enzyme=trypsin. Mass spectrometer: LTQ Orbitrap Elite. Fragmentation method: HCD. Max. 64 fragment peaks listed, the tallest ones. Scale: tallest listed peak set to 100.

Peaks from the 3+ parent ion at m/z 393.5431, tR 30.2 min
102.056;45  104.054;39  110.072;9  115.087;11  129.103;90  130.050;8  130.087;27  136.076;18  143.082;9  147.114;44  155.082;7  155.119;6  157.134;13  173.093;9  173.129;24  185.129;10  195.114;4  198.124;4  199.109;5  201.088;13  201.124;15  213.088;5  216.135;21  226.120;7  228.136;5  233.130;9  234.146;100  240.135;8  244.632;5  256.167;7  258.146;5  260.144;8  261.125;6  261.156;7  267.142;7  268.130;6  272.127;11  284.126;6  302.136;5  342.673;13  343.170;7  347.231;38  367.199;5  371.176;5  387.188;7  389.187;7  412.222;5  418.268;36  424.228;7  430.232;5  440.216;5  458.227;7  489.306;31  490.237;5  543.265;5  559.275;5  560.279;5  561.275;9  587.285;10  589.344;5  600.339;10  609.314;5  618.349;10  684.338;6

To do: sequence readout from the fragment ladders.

With a charge of 3+, the precursor at m/z 393.5431 amounts to 1177.607 Da as a neutral molecule.

y fragments, read from the C-terminus, starting with one water and one proton (19.018):
y1 147.114: +128.096 = K
y2 234.146: +87.032 = S
y3 347.231: +113.085 = L/I
y4 418.268: +71.037 = A
y5 489.306: +71.038 = A
y6 618.349: +129.043 = E
Remaining mass between the last y ion and MH+: 560.27 = a stretch that the mass alone does not identify

b ions, from the N-terminus, starting at a proton (1.007):
b2 260.144: +259.137 = a gap that fits K + M (order open)
b3 389.187: +129.043 = E
b4 490.237: +101.050 = T
b5 561.275: +71.038 = A

Partial sequence: <259.137>ETAEAALSK. L = Leu or Ile.

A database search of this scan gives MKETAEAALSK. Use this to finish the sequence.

- MK: calculated 259.135, observed 259.137
Calculated mass 1177.601 Da; observed 1177.607 Da.

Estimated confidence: 99%
What each peak is: y2 (234.15) | y1-H2O (129.10) | immonium E (102.06) | y1 (147.11) | immonium M (104.05) | y3 (347.23) | y4 (418.27) | y5 (489.31) | y1-NH3 (130.09) | y2-H2O (216.14) | y4-NH3²⁺ (201.12) | internal AL-CO (157.13) | internal AE (201.09) | internal AA-CO (115.09) | internal AEA (272.13) | y6-H2O (600.34) | internal AL (185.13) | y6 (618.35) | internal TA (173.09) | b5 (561.28) | internal AA (143.08) | internal KE-H2O (240.14) | b2 (260.14) | b3 (389.19) | internal TA-H2O (155.08) | internal AAL (256.17) | internal ETA-H2O (284.13) | internal KETA (430.23) | internal ETA (302.14) | internal KE (258.15) | b3-H2O (371.18) | b4 (490.24) | b5-H2O (543.27)